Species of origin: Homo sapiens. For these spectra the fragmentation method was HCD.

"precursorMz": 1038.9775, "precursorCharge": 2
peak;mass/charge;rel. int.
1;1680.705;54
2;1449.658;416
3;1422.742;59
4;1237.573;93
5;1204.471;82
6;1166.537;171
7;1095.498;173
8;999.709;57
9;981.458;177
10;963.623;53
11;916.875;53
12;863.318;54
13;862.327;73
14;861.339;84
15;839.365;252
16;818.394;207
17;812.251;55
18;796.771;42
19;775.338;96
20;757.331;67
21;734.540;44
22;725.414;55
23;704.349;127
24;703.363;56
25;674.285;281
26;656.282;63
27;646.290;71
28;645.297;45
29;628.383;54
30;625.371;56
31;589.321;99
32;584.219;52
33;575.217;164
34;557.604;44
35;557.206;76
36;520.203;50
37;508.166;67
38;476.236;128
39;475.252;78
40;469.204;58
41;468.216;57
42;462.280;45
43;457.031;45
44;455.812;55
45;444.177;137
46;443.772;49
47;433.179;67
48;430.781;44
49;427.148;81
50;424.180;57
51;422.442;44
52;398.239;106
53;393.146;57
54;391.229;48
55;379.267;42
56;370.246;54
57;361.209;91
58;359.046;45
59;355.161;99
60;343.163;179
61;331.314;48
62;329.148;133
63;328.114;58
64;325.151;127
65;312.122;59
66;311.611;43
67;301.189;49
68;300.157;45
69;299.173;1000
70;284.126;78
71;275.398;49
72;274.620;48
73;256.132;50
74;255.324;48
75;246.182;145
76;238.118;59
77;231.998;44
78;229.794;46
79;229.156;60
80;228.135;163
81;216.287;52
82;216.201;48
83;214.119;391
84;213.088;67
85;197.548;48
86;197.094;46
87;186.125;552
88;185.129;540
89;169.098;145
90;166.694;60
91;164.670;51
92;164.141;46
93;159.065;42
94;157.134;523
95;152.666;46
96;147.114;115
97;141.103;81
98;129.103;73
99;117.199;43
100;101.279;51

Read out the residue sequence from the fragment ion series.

The uncharged mass of the precursor at m/z 1038.9775 (2+) is 2075.940 Da.

From a start of water plus a proton (19.018), the y ions read from the C-terminal end:
y1 147.114: +128.096 = K
y2 246.182: +99.068 = V
y3 361.209: +115.027 = D
y4 476.236: +115.027 = tentatively D
y5 589.321: +113.085 = L/I
y6 704.349: +115.028 = D
y7 818.394: +114.045 = N
y8 981.458: +163.064 = Y
y9 1095.498: +114.040 = N
y10 1166.537: +71.039 = A
y11 1237.573: +71.036 = A
y13 1449.658: +212.085 = maybe D + P; order not shown
Interval from the last y ion to the full peptide (MH+): 627.29 = a stretch of undetermined residues

b-ion series, N-terminus onward, starting at 1.007 (a proton):
b2 185.129: +184.122 = maybe A + L/I; order not shown
b3 299.173: +114.044 = N
b4 398.239: +99.066 = V

Given the precursor mass, the b ion at 398.239 and the y ion at 1449.658 break bonds that are 230.06 apart: tentatively D + D

That gives (184.122 Da)NV(230.06 Da)(212.085 Da)AANYNDL(115.027 Da)DVK; these steps do not settle the rest. L is written for L/I.

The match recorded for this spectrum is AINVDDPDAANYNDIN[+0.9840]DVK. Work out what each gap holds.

AI accounts for the 184.122 gap (calc. 184.121).
DD accounts for the 230.06 gap (calc. 230.054).
PD accounts for the 212.085 gap (calc. 212.080).
N[+0.9840] accounts for the 115.027 gap (calc. 115.027).
Peptide mass: 2075.928 Da (calculated).

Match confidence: confident
Explained peaks:
m/z 129.103: y1-H2O
m/z 147.114: y1
m/z 157.134: a2
m/z 185.129: b2
m/z 229.156: y2-NH3
m/z 246.182: y2
m/z 284.126: int PDA
m/z 299.173: b3
m/z 328.114: int DDP
m/z 329.148: int NVD
m/z 343.163: int NDI
m/z 355.161: int PDAA
m/z 361.209: y3
m/z 370.246: a4
m/z 398.239: b4
m/z 444.177: int NVDD
m/z 469.204: int PDAAN
m/z 476.236: y4
m/z 589.321: y5
m/z 704.349: y6
m/z 818.394: y7
m/z 981.458: y8
m/z 1095.498: y9
m/z 1166.537: y10
m/z 1237.573: y11
m/z 1449.658: y13